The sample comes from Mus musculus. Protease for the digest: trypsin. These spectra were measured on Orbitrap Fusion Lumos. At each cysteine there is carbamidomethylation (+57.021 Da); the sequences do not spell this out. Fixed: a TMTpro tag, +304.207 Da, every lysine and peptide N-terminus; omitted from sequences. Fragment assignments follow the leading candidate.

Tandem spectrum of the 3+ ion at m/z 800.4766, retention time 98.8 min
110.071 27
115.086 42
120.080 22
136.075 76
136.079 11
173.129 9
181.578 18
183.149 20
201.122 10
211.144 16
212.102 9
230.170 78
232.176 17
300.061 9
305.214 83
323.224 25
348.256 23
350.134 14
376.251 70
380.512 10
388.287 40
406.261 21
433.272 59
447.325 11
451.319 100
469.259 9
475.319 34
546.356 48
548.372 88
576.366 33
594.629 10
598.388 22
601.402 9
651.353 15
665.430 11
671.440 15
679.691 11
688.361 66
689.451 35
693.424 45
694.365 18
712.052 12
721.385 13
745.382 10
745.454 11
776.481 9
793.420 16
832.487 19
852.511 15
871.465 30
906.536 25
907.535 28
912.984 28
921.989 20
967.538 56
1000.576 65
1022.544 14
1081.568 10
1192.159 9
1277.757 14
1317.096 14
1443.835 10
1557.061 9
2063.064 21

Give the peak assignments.
y1 451.319; y2 598.388; y3 745.454; y4 832.487; y6 1000.576; b1 376.251; b2 475.319; b3 576.366; b4 689.451; b5 852.511; b6 967.538; b4-H2O 671.440; a1 348.256; a2 447.325; a3 548.372; int(KPA) 601.402; F immonium 120.080; Y immonium 136.075; intact tag 305.214

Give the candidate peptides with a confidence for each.
AVTLYDKPASFFK
How sure: confident, 99%
Next best: none